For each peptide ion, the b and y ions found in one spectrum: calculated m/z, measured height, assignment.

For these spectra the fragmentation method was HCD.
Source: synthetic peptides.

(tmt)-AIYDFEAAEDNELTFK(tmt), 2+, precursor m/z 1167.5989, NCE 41
301.207, Intensität 999 <b1>
376.276, Intensität 420 <y1>
414.291, Intensität 579 <b2>
523.344, Intensität 330 <y2>
577.355, Intensität 200 <b3>
624.392, Intensität 320 <y3>
692.382, Intensität 969 <b4>
737.476, Intensität 140 <y4>
839.450, Intensität 210 <b5>
866.518, Intensität 50 <y5>
968.493, Intensität 400 <b6>
980.561, Intensität 140 <y6>
1039.530, Intensität 200 <b7>
1095.588, Intensität 20 <y7>
1110.567, Intensität 110 <b8>
1224.631, Intensität 20 <y8>
1239.609, Intensität 20 <b9>
1295.668, Intensität 20 <y9>
1354.636, Intensität 50 <b10>
1366.705, Intensität 50 <y10>
1597.722, Intensität 40 <b12>

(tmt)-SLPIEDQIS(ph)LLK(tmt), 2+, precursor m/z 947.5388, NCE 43
317.202, Intensität 999 <b1>
376.276, Intensität 500 <y1>
430.286, Intensität 659 <b2>
489.360, Intensität 180 <y2>
527.339, Intensität 60 <b3>
602.444, Intensität 70 <y3>
640.423, Intensität 130 <b4>
769.466, Intensität 100 <b5>
884.493, Intensität 210 <b6>
1012.551, Intensität 90 <b7>
1125.612, Intensität 20 <y7>

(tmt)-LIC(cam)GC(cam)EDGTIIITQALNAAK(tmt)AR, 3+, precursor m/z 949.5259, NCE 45
175.119, Intensität 250 <y1>
246.156, Intensität 60 <y2>
343.254, Intensität 999 <b1>
430.269, Intensität 20 <y6++>
456.338, Intensität 769 <b2>
603.414, Intensität 60 <y3>
616.369, Intensität 509 <b3>
636.883, Intensität 40 <y10++>
673.390, Intensität 480 <b4>
745.488, Intensität 120 <y5>
833.421, Intensität 420 <b5>
859.531, Intensität 180 <y6>
885.544, Intensität 20 <y15++>
962.464, Intensität 280 <b6>
972.615, Intensität 210 <y7>
1043.652, Intensität 250 <y8>
1077.491, Intensität 490 <b7>
1134.512, Intensität 370 <b8>
1171.711, Intensität 180 <y9>
1235.560, Intensität 500 <b9>
1272.759, Intensität 360 <y10>
1348.644, Intensität 100 <b10>
1385.843, Intensität 240 <y11>
1461.728, Intensität 40 <b11>
1498.927, Intensität 100 <y12>
1612.011, Intensität 30 <y13>

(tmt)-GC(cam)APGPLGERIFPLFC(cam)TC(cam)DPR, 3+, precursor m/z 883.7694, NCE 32
175.119, Intensität 40 <y1>
272.172, Intensität 999 <y2>
447.222, Intensität 20 <b2>
518.259, Intensität 50 <b3>
612.821, Intensität 20 <b10++>
672.334, Intensität 10 <b5>
742.898, Intensität 20 <b12++>
847.966, Intensität 10 <b14++>
882.471, Intensität 10 <b7>
921.500, Intensität 10 <b15++>
1189.568, Intensität 320 <b19++>

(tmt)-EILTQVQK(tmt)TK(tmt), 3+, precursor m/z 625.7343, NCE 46
359.213, Intensität 999 <b1>
376.276, Intensität 300 <y1>
472.297, Intensität 579 <b2>
477.323, Intensität 270 <y2>
531.358, Intensität 30 <y5++>
585.381, Intensität 370 <b3>
645.911, Intensität 30 <y7++>
686.429, Intensität 270 <b4>
702.453, Intensität 30 <y8++>
814.487, Intensität 230 <b5>
834.581, Intensität 60 <y3>
913.556, Intensität 100 <b6>
962.640, Intensität 50 <y4>
1041.614, Intensität 40 <b7>
1290.815, Intensität 40 <y7>

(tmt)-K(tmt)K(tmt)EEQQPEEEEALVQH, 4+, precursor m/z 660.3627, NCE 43
156.077, Intensität 999 <y1>
284.135, Intensität 100 <y2>
294.218, Intensität 20 <b1++>
358.581, Intensität 70 <b3+++>
383.204, Intensität 100 <y3>
401.595, Intensität 160 <b4+++>
444.281, Intensität 210 <b5+++>
472.847, Intensität 30 <b2++>
486.968, Intensität 450 <b6+++>
496.288, Intensität 30 <y4>
519.319, Intensität 30 <b7+++>
537.368, Intensität 110 <b3++>
562.333, Intensität 200 <b8+++>
567.325, Intensität 30 <y5>
601.889, Intensität 270 <b4++>
605.347, Intensität 200 <b9+++>
648.361, Intensität 170 <b10+++>
665.919, Intensität 390 <b5++>
691.375, Intensität 70 <b11+++>
729.948, Intensität 529 <b6++>
778.474, Intensität 30 <b7++>
842.995, Intensität 150 <b8++>
907.517, Intensität 120 <b9++>
972.038, Intensität 130 <b10++>
1036.559, Intensität 110 <b11++>
1072.078, Intensität 50 <b12++>
1458.888, Intensität 20 <b6>

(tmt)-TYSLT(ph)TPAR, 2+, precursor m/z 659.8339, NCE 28
175.119, Intensität 539 <y1>
331.218, Intensität 270 <b1>
343.209, Intensität 639 <y3>
444.257, Intensität 999 <y4>
494.281, Intensität 110 <b2>
581.313, Intensität 160 <b3>
694.397, Intensität 160 <b4>
1144.549, Intensität 100 <b8>

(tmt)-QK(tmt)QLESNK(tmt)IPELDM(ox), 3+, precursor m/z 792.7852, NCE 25
166.053, Intensität 115 <y1>
281.080, Intensität 77 <y2>
394.164, Intensität 51 <y3>
422.276, Intensität 64 <b3++>
478.818, Intensität 90 <b4++>
543.340, Intensität 218 <b5++>
586.856, Intensität 51 <b6++>
620.260, Intensität 410 <y5>
643.877, Intensität 64 <b7++>
822.506, Intensität 243 <b8++>
879.048, Intensität 999 <b9++>
992.096, Intensität 103 <b11++>
1048.638, Intensität 90 <b12++>
1106.151, Intensität 51 <b13++>
1291.677, Intensität 38 <y9>

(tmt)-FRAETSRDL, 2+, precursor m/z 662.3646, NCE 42
132.102, Intensität 236 <y1>
247.129, Intensität 194 <y2>
367.213, Intensität 291 <b4++>
377.239, Intensität 319 <b1>
403.230, Intensität 111 <y3>
417.737, Intensität 69 <b5++>
461.253, Intensität 69 <b6++>
474.249, Intensität 69 <y8++>
490.262, Intensität 180 <y4>
533.340, Intensität 250 <b2>
539.304, Intensität 846 <b7++>
591.310, Intensität 458 <y5>
596.817, Intensität 999 <b8++>
720.352, Intensität 111 <y6>
733.419, Intensität 305 <b4>
791.389, Intensität 472 <y7>
921.499, Intensität 319 <b6>

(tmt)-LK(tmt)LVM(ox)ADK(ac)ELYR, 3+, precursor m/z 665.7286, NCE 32
175.119, Intensität 340 <y1>
338.182, Intensität 50 <y2>
343.254, Intensität 120 <b1>
350.760, Intensität 220 <b2++>
407.302, Intensität 490 <b3++>
451.266, Intensität 220 <y3>
456.836, Intensität 999 <b4++>
530.354, Intensität 170 <b5++>
565.872, Intensität 50 <b6++>
580.309, Intensität 50 <y4>
623.386, Intensität 509 <b7++>
700.512, Intensität 40 <b2>
708.438, Intensität 140 <b8++>
750.414, Intensität 509 <y5>
772.960, Intensität 340 <b9++>
813.596, Intensität 20 <b3>
826.966, Intensität 80 <y11++>
829.502, Intensität 130 <b10++>
865.441, Intensität 60 <y6>
911.033, Intensität 60 <b11++>
936.479, Intensität 130 <y7>
1083.514, Intensität 80 <y8>

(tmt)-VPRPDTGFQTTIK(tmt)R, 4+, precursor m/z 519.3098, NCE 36
175.119, Intensität 430 <y1>
266.692, Intensität 30 <y2++>
291.700, Intensität 380 <b3++>
323.234, Intensität 30 <y3++>
329.239, Intensität 519 <b1>
373.758, Intensität 30 <y4++>
397.740, Intensität 999 <b5++>
424.282, Intensität 60 <y5++>
448.264, Intensität 50 <b6++>
476.774, Intensität 190 <b7++>
488.311, Intensität 110 <y6++>
498.282, Intensität 90 <y11+++>
550.309, Intensität 260 <b8++>
561.845, Intensität 130 <y7++>
582.667, Intensität 220 <y13+++>
590.356, Intensität 410 <y8++>
614.338, Intensität 220 <b9++>
634.040, Intensität 350 <b13+++>
640.880, Intensität 929 <y9++>
664.862, Intensität 90 <b10++>
698.393, Intensität 190 <y10++>
715.385, Intensität 70 <b11++>
746.920, Intensität 470 <y11++>
771.927, Intensität 30 <b12++>
847.556, Intensität 30 <y5>
873.497, Intensität 50 <y13++>

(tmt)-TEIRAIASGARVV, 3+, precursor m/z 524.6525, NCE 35
118.086, Intensität 50 <y1>
217.155, Intensität 60 <y2>
331.218, Intensität 60 <b1>
365.226, Intensität 260 <b4++>
400.745, Intensität 40 <b5++>
444.293, Intensität 20 <y4>
457.287, Intensität 50 <b6++>
460.260, Intensität 599 <b2>
492.806, Intensität 60 <b7++>
500.307, Intensität 30 <y10++>
501.314, Intensität 90 <y5>
536.322, Intensität 60 <b8++>
556.849, Intensität 999 <y11++>
564.832, Intensität 180 <b9++>
573.345, Intensität 80 <b3>
588.346, Intensität 200 <y6>
600.351, Intensität 160 <b10++>
621.370, Intensität 30 <y12++>
659.383, Intensität 290 <y7>
772.468, Intensität 70 <y8>
843.505, Intensität 100 <y9>

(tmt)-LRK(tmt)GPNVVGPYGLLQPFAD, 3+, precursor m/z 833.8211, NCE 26
205.082, Intensität 20 <y2>
352.150, Intensität 20 <y3>
449.203, Intensität 529 <y4>
577.262, Intensität 40 <y5>
661.937, Intensität 20 <b8++>
820.506, Intensität 30 <b11++>
849.017, Intensität 40 <b12++>
905.559, Intensität 150 <b13++>
962.101, Intensität 290 <b14++>
1026.130, Intensität 999 <b15++>